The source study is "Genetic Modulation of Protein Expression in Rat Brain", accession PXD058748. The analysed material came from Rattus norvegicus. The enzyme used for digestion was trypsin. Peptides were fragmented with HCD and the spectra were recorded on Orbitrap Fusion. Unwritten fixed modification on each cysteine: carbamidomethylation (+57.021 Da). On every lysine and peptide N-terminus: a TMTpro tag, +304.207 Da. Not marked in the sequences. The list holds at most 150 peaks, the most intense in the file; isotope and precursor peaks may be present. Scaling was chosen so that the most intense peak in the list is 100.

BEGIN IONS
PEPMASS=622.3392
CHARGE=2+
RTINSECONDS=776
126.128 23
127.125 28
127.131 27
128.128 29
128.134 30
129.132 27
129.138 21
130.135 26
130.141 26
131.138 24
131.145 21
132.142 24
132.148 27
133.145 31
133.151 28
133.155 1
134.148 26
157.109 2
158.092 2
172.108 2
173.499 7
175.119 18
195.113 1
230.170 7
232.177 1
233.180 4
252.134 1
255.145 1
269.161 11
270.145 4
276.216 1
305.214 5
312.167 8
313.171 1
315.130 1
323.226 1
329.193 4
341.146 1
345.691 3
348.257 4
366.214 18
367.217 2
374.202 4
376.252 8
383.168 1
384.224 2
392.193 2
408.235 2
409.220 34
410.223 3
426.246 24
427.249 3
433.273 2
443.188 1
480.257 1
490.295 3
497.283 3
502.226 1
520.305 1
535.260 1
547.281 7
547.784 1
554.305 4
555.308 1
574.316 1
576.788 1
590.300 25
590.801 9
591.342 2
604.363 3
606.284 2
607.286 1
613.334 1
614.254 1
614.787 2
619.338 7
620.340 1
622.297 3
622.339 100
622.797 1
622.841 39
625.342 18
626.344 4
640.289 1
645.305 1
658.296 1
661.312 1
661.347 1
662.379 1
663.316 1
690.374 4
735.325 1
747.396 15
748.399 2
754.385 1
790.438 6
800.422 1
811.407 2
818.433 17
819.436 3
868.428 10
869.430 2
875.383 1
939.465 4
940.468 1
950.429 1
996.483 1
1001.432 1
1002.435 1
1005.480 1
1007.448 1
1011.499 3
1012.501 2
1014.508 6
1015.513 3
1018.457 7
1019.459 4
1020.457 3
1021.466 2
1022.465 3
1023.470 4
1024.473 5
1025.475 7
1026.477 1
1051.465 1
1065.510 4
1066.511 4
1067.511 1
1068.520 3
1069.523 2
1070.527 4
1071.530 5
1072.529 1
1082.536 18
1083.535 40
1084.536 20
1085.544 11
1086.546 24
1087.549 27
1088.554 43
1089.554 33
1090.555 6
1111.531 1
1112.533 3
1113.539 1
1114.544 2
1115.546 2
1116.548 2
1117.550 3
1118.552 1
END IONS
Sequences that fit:
1) AGGEAGAPPGR (prob. 0.99)
Error: -0.2 ppm; Explained intensity: 63%; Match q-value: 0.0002; Precursor neutral mass: 1242.664 Da; Residues whose order the peaks leave open: P9-G10
Fragment matches: y1 at 175.119; y3 at 329.193; y4 at 426.246; y5 at 497.283; y6 at 554.305; y7 at 625.342; y8 at 754.385; y9 at 811.407; y10 at 868.428; b1 at 376.252; b2 at 433.273; b3 at 490.295; b4 at 619.338; b5 at 690.374; b6 at 747.396; b7 at 818.433; y1-H2O at 157.109; y1-NH3 at 158.092; y3-NH3 at 312.167; y4-H2O at 408.235; y4-NH3 at 409.220; y5-NH3 at 480.257; b7-H2O at 800.422; a1 at 348.257; a4 at 591.342; a5 at 662.379; a7 at 790.438; precursor-H2O 2+ at 613.334; precursor 2+ at 622.339; int PPG at 252.134; int GGEA at 315.130; intact tag at 305.214; reporter ion at 126.128; reporter ion at 127.125; reporter ion at 127.131; reporter ion at 128.128; reporter ion at 128.134; reporter ion at 129.132; reporter ion at 129.138; reporter ion at 130.135; reporter ion at 130.141; reporter ion at 131.138; reporter ion at 131.145; reporter ion at 132.142; reporter ion at 132.148; reporter ion at 133.145; reporter ion at 133.151; reporter ion at 133.155; reporter ion at 134.148; y3-NH3 isotope at 313.171; y4-NH3 isotope at 410.223; y4 isotope at 427.249; y6 isotope at 555.308; b4 isotope at 620.340; precursor 2+ isotope at 622.841; y7 isotope at 626.344; b6 isotope at 748.399; b7 isotope at 819.436; y10 isotope at 869.430